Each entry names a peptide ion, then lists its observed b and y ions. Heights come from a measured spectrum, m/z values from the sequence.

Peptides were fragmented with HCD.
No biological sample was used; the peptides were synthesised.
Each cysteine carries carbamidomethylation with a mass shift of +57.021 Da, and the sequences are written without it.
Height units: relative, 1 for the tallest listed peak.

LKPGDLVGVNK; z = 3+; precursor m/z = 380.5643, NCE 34
147.113|0.640(y1) 209.126|0.041(y4 2+) 242.186|0.154(b2)
256.147|0.050(b5 2+) 261.156|0.858(y2) 360.224|0.085(y3)
362.224|0.026(b7 2+) 417.246|1.000(y4) 511.287|0.309(b5)
516.314|0.214(y5) 624.372|0.064(b6) 801.446|0.047(y8)
898.499|0.026(y9)

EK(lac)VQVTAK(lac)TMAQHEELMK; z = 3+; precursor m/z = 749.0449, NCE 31
147.113|0.354(y1) 278.153|0.331(y2) 330.166|1.000(b2)
391.237|0.237(y3) 393.694|0.029(y6 2+) 429.234|0.325(b3)
493.242|0.080(y8 2+) 520.280|0.137(y4) 557.293|0.121(b4)
558.762|0.017(y9 2+) 565.309|0.083(b9 2+) 609.286|0.179(y10 2+)
649.323|0.206(y5) 666.347|0.017(b11 2+) 709.344|0.196(y11 2+)
730.377|0.008(b12 2+) 744.863|0.173(y12 2+) 786.381|0.258(y6)
795.387|0.414(y13 2+) 828.446|0.108(b7) 844.921|0.274(y14 2+)
863.427|0.008(b14 2+) 908.950|0.221(y15 2+) 914.440|0.204(y7)
958.484|0.159(y16 2+) 985.477|0.497(y8) 1116.518|0.380(y9)
1217.565|0.522(y10) 1260.650|0.015(b10) 1417.681|0.081(y11)
1488.719|0.078(y12) 1589.766|0.107(y13) 1688.835|0.004(y14)

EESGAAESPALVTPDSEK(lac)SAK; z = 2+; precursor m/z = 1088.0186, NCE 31
147.113|0.054(y1) 218.150|0.023(y2) 259.092|0.017(b2)
305.182|0.055(y3) 346.124|0.057(b3) 403.146|0.015(b4)
474.183|0.131(b5) 505.298|0.062(y4) 545.220|0.116(b6)
634.341|0.022(y5) 674.263|0.195(b7) 707.875|0.035(y13 2+)
721.373|0.150(y6) 761.295|0.349(b8) 836.400|0.021(y7)
929.385|0.008(b10) 933.452|0.552(y8) 1034.500|1.000(y9)
1133.568|0.479(y10) 1141.537|0.094(b12) 1242.585|0.006(b13)
1246.652|0.097(y11) 1317.690|0.039(y12) 1414.742|0.891(y13)
1501.774|0.244(y14) 1630.817|0.170(y15) 1701.854|0.033(y16)
1829.913|0.016(y18)

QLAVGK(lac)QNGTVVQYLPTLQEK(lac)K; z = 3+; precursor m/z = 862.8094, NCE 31
147.113|0.244(y1) 242.150|0.246(b2) 313.187|0.291(b3)
347.229|0.117(y2) 412.255|0.170(b4) 458.261|0.616(y7 2+)
469.277|0.040(b5) 476.271|0.200(y3) 535.285|0.141(b10 2+)
604.330|0.076(y4) 660.364|0.014(y10 2+) 669.393|0.202(b6)
717.414|0.058(y5) 759.432|0.063(y12 2+) 779.915|0.029(b14 2+)
797.452|0.020(b7) 818.462|0.088(y6) 836.457|0.027(b15 2+)
895.488|0.070(y15 2+) 915.515|1.000(y7) 959.518|0.058(y16 2+)
1028.599|0.103(y8) 1069.564|0.064(b10) 1168.632|0.214(b11)
1191.662|0.309(y9) 1319.721|0.031(y10) 1418.789|0.031(y11)
1517.857|0.038(y12) 1675.927|0.030(y14)

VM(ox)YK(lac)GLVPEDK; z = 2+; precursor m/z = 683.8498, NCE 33
147.113|0.125(y1) 247.111|0.230(b2) 262.140|0.206(y2)
391.182|0.029(y3) 410.174|0.062(b3) 488.235|1.000(y4)
560.798|0.017(y9 2+) 587.304|0.103(y5) 610.291|0.008(b4)
634.316|0.010(y10 2+) 667.312|0.028(b5) 700.388|0.013(y6)
757.409|0.256(y7) 780.396|0.048(b6) 957.525|0.109(y8)
1120.589|0.182(y9) 1267.624|0.009(y10)